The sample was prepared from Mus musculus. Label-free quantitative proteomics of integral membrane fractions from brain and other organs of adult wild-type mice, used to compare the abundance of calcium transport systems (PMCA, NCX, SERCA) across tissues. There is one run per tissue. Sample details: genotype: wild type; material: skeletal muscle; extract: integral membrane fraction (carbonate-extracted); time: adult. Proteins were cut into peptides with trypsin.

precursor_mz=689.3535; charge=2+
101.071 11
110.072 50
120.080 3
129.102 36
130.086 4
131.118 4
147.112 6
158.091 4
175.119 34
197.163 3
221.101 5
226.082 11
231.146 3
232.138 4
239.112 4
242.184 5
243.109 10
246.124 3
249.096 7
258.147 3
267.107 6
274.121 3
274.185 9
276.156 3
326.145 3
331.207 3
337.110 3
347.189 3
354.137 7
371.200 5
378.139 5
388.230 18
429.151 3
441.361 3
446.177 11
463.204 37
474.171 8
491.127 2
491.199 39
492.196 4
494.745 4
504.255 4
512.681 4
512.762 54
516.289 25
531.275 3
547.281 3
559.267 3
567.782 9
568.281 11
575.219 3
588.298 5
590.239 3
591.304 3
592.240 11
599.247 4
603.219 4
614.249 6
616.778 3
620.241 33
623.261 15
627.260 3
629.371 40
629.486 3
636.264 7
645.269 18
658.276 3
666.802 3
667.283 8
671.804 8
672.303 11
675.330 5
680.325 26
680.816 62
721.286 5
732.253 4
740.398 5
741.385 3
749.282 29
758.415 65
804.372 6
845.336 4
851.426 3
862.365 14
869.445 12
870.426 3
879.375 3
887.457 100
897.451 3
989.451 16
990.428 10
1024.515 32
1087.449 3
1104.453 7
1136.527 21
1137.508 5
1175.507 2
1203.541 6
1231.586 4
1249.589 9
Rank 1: KLFGQESGPSAEK (90%)
Calculated mass: 1376.6936 Da
Precursor error: -0.8 ppm
Share of listed intensity explained: 12%
Backbone bonds with an ion: 10 of 12
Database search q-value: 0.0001
Species: Mus musculus
Neutral mass: 1376.692 Da
Residues the ladder does not order: G4-Q5, P9-S10
Fragment assignments:
101.071,immonium Q
120.080,immonium F
129.102,y1-H2O+
130.086,y1-NH3+
147.112,y1+
242.184,b2+
258.147,y2-H2O+
276.156,y2+
347.189,y3+
531.275,y5+
588.298,y6+
675.330,y7+
804.372,y8+
989.451,y10+
1136.527,y11+
1231.586,b12+
1249.589,y12+